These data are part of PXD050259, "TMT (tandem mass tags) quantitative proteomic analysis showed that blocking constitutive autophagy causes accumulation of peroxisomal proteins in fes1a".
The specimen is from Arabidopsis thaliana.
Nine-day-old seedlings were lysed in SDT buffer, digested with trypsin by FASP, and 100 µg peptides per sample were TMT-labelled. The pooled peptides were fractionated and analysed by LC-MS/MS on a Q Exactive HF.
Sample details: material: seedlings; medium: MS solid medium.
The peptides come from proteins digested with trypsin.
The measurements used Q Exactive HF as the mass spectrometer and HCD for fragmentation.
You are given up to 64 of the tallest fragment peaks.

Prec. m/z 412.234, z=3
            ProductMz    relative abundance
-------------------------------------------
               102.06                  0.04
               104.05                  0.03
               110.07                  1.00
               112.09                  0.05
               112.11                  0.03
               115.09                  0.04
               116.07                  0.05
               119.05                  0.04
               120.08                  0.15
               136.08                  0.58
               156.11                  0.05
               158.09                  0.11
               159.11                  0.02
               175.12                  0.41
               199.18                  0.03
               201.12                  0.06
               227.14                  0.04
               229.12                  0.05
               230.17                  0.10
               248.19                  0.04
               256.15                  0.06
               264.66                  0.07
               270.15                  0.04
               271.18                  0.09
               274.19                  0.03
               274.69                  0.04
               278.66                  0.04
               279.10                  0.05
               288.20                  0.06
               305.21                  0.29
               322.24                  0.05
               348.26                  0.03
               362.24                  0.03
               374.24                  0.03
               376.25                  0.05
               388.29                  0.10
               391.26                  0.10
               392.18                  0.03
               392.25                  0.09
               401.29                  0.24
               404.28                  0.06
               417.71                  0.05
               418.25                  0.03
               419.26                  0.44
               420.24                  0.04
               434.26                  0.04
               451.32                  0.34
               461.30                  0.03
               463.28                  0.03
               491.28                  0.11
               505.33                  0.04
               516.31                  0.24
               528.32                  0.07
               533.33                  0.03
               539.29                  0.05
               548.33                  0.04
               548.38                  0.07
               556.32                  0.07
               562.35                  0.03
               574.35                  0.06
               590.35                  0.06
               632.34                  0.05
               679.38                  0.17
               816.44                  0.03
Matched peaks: 175.12 -> y1 +R, 288.20 -> y2 +L, 401.29 -> y3 +L, 516.31 -> y4 +D, 679.38 -> y5 +Y, 816.44 -> y6 +H, 419.26 -> b1 +(tmtpro)-N, 556.32 -> b2 +H, 278.66 -> b2^2+, 417.71 -> b4^2+ +YD, 158.09 -> y1-17, 271.18 -> y2-17, 539.29 -> b2-17, 270.15 -> b2-17^2+, 391.26 -> a1, 528.32 -> a2, 201.12 -> int DL-28, 229.12 -> int DL, 279.10 -> int YD, 392.18 -> int YDL, 110.07 -> imm. H, 112.09 -> imm. R-17, 136.08 -> imm. Y, 305.21 -> intact tag
Peptide: (tmtpro)-NHYDLLR
Assignment confidence: 0.99
PTMs: a TMTpro tag on the N-terminus | Elemental formula: C49[13C]7H88N14[15N]2O15 | Theoretical neutral mass: 1233.6791 Da | Share of listed intensity explained: 66% | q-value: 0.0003 | Residues whose order the peaks leave open: none